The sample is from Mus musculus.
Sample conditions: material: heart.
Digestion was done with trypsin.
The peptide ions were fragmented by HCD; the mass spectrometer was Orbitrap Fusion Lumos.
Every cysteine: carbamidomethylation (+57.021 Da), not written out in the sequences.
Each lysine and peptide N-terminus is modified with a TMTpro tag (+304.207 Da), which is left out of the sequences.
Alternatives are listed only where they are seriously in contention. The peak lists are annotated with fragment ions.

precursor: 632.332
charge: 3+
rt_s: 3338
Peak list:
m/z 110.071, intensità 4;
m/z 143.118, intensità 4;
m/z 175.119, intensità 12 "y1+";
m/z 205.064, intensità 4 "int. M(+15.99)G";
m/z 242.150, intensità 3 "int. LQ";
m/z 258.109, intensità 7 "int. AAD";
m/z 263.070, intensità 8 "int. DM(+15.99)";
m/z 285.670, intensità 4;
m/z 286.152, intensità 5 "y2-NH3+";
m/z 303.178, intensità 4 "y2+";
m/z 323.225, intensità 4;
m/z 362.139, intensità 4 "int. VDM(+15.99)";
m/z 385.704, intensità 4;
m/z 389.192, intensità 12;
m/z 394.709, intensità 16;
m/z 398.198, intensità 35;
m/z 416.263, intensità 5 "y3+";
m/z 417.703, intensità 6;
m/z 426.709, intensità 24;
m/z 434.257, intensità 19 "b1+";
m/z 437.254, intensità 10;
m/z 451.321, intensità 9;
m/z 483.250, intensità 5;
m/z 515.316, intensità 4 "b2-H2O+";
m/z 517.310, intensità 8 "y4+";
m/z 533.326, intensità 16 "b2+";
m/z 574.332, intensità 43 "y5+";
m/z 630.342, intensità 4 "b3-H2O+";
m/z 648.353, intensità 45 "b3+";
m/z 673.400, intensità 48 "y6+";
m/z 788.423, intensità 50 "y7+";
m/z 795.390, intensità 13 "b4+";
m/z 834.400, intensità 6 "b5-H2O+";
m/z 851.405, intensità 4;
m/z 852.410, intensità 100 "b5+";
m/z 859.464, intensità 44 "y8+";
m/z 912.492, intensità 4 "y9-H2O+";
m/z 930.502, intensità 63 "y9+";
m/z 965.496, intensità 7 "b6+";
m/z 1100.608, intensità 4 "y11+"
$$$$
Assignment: EVDM(+15.99)GLAADVGTLQR (confidence 99%)
Elemental formula: C73[13C]7H136N20[15N]2O28S | Explained intensity: 79% | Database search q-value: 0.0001 | Source protein: Delta(3,5)-Delta(2,4)-dienoyl-CoA isomerase, mitochondrial (Ech1, O35459) | Organism: Mus musculus | Residues the ladder does not order: none